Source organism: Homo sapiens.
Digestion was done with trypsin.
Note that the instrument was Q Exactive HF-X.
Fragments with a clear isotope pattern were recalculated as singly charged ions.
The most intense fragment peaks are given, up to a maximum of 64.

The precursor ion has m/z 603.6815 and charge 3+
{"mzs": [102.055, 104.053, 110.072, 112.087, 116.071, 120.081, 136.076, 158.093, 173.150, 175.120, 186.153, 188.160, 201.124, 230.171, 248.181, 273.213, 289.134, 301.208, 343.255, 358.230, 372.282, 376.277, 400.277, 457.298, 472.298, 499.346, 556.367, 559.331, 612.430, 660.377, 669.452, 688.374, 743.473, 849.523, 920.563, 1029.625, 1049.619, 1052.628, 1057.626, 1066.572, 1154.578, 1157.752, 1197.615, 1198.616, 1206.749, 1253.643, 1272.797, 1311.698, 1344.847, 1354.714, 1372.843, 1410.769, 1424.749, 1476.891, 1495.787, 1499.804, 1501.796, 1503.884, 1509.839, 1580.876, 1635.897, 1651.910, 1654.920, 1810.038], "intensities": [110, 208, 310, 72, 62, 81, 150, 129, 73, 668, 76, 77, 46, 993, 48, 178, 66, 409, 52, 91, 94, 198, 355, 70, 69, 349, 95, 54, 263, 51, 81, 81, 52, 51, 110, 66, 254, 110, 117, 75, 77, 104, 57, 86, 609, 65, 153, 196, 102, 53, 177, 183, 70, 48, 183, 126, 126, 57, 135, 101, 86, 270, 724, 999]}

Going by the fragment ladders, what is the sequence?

Converting the precursor at m/z 603.6815 (3+) to neutral mass gives 1808.023 Da.

From a start of water plus a proton (19.018), the y ions read from the C-terminal end:
y1 175.120: +156.102 = R
y ion 1066.572: +891.452 = a gap (residues unknown)
y ion 1197.615: +131.043 = M
The gap from the last y ion to the whole peptide (MH+) is 611.41, which corresponds to a gap (residues unknown)

b ladder, starting at 1.007 for a proton, read from the N-terminus:
b1 301.208: +300.201 = A with the terminal +229.16
b2 400.277: +99.069 = V
b3 499.346: +99.069 = V
b4 612.430: +113.084 = L/I
b5 743.473: +131.043 = M
b7 1157.752: +414.279 = a gap, perhaps G + K(+229.16)
b9 1372.843: +215.091 = a gap, perhaps N + T, or Q + S
b10 1503.884: +131.041 = M
From the final b ion to the full peptide (MH+, water subtracted): 287.14 = a gap, perhaps M + R, or T + W

From b 1503.884, y 175.120 and the neutral mass: 131.03 = M

What the steps support is (+229.16)-AVVLM[gap 414.279][gap 215.091]MMR; they leave the rest open. I and L are not distinguished.

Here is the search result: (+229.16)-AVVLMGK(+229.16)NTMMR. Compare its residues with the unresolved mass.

414.279 = GK(+229.16) (calculated 414.279)
215.091 = NT (calculated 215.091)
Whole peptide: calculated 1808.024 Da, measured 1808.023.

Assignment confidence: 99%
Fragment matches:
104.053  Imm-M
112.087  Imm-R-NH3
158.093  y1-NH3
175.120  y1
230.171  whole tag
273.213  a1
289.134  y2-NH3
301.208  b1
372.282  a2
400.277  b2
499.346  b3
612.430  b4
743.473  b5
1066.572  y7
1157.752  b7
1197.615  y8
1344.847  a9
1372.843  b9
1503.884  b10